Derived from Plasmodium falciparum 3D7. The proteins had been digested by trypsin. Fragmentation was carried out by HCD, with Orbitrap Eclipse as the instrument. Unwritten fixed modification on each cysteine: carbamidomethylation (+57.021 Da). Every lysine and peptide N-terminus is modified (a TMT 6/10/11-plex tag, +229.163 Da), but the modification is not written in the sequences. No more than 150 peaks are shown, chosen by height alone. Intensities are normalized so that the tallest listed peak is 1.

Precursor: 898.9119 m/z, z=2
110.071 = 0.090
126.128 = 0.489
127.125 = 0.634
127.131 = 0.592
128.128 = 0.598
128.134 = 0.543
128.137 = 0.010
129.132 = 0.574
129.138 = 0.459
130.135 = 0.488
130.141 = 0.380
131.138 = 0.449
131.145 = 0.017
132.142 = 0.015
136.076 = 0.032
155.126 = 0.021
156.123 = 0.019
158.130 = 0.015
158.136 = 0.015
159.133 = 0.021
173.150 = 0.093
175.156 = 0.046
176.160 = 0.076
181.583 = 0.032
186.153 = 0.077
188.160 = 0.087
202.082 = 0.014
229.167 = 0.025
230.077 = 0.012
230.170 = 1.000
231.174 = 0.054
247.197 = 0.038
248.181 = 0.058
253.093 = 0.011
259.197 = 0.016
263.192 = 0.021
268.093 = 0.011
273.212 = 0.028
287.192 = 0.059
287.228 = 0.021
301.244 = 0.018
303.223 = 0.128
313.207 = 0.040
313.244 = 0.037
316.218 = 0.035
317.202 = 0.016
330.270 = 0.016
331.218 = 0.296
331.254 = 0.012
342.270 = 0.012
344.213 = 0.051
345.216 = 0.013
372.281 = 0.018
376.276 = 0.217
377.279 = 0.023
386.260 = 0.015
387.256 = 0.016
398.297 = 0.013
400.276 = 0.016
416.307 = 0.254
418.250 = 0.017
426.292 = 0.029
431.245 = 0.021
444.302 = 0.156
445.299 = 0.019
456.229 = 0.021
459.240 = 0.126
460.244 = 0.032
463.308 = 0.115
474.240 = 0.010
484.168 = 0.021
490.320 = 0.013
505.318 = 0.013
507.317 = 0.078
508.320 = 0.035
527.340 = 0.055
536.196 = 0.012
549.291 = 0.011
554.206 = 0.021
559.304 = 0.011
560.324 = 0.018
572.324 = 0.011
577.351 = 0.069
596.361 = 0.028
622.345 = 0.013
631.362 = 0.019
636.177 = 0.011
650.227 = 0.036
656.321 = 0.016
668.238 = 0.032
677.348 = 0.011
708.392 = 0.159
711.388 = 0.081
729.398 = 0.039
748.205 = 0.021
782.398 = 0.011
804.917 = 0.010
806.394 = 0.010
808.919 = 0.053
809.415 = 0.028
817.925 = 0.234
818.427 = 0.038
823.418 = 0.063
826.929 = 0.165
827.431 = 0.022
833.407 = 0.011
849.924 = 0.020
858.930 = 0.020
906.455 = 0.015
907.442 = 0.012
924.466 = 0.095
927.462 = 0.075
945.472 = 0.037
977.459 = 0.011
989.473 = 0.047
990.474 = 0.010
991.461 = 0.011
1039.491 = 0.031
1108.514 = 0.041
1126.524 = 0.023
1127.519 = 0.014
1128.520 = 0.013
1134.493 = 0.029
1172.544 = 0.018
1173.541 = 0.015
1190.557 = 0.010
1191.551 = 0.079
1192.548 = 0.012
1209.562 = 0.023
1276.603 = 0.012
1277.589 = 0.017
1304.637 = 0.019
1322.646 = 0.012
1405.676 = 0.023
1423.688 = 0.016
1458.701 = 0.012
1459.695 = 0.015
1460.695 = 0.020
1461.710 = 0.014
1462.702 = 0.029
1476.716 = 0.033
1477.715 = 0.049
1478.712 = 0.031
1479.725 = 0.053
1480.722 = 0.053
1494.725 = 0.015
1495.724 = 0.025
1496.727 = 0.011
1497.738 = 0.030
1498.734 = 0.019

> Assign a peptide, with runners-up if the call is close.
TIM[Oxidation]S[Phospho]DTDMNSK
Conf.: confident, 99%

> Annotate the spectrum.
{"126.128": "reporter", "127.125": "reporter", "127.131": "reporter", "128.128": "reporter", "128.134": "reporter", "128.137": "reporter", "129.132": "reporter", "129.138": "reporter", "130.135": "reporter", "130.141": "reporter", "131.138": "reporter", "131.145": "reporter", "132.142": "reporter M+1", "230.170": "cleaved tag", "231.174": "cleaved tag M+1", "303.223": "a1", "331.218": "b1", "376.276": "y1", "377.279": "y1 M+1", "416.307": "a2", "426.292": "b2-H2O", "444.302": "b2", "445.299": "y2-H2O", "463.308": "y2", "527.340": "b3-CH4SO", "560.324": "y3-NH3", "577.351": "y3", "708.392": "y4", "806.394": "y5-NH3", "823.418": "y5", "849.924": "p-H3PO4++", "906.455": "y6-H2O", "907.442": "y6-NH3", "924.466": "y6", "991.461": "b7-H3PO4", "1039.491": "y7", "1108.514": "y8-H3PO4"}

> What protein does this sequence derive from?
Zinc finger protein, putative (PF3D7_0420000, Q8I1N9), residues 472 to 482.